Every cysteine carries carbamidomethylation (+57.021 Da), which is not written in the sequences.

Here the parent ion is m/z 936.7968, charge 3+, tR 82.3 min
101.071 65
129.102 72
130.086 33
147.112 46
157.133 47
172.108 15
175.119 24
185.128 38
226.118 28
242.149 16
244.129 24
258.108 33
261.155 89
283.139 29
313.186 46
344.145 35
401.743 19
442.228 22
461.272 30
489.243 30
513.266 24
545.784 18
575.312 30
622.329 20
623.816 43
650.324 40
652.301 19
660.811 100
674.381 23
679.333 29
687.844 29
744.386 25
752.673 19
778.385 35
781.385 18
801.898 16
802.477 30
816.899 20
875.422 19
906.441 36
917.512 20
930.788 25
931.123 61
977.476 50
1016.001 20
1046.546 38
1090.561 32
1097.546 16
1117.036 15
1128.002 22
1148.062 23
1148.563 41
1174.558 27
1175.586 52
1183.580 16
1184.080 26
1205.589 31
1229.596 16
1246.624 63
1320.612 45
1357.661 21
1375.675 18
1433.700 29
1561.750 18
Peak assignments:
147.112 → y1 +K
261.155 → y2 +N
461.272 → y4 +SL
575.312 → y5 +N
674.381 → y6 +V
802.477 → y7 +K
401.743 → y7++
1046.546 → y9 +ED
1175.586 → y10 +E
1246.624 → y11 +A
623.816 → y11++
687.844 → y12++ +Q
744.386 → y13++ +L
801.898 → y14++ +D
1148.062 → y20++
1183.580 → y21++ +A
185.128 → b2 +AL
313.186 → b3 +Q
442.228 → b4 +E
513.266 → b5 +A
650.324 → b6 +H
778.385 → b7 +Q
906.441 → b8 +Q
977.476 → b9 +A
489.243 → b9++
1090.561 → b10 +L
545.784 → b10++
1205.589 → b11 +D
1320.612 → b12 +D
660.811 → b12++
1433.700 → b13 +L
1561.750 → b14 +Q
781.385 → b14++
816.899 → b15++ +A
1117.036 → b20++
129.102 → y1-H2O
130.086 → y1-NH3
244.129 → y2-NH3
1229.596 → y11-NH3
1357.661 → y12-NH3
679.333 → y12-NH3++
652.301 → b12-NH3++
157.133 → a2
622.329 → a6
930.788 → p-NH3+++
242.149 → internal LQ
258.108 → internal QE
344.145 → internal LDD
101.071 → imm. Q
931.123 → p-NH3+++ 13C
1148.563 → y20++ 13C
1184.080 → y21++ 13C
What it could be:
- ALQEAHQQALDDLQAEEDKVNSLNK as its M+1 isotope: strong, 90%
PTMs: none | Molecular formula: C117H191N35O45 | Share of listed intensity explained: 88% | Protein match: Myosin-3 (MYH3, P11055) | Protein positions: 999-1023 | Species: Homo sapiens | Measured neutral mass: 2807.369 Da (M+1 peak) | Order not fixed by the main ion series: A1-L2, E17-D18, S22-L23

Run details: Taxonomy: Homo sapiens. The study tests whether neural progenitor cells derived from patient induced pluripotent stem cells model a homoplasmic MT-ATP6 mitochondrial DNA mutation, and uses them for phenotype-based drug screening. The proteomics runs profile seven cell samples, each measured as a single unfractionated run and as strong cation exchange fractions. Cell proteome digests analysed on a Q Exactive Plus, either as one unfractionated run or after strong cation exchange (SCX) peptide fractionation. Recorded for this sample: method: strong cation exchange fractionation; extract: strong cation exchange peptide fraction; fraction: SCX fraction 5. Digestion enzyme: trypsin. The peptide ions were fragmented by HCD.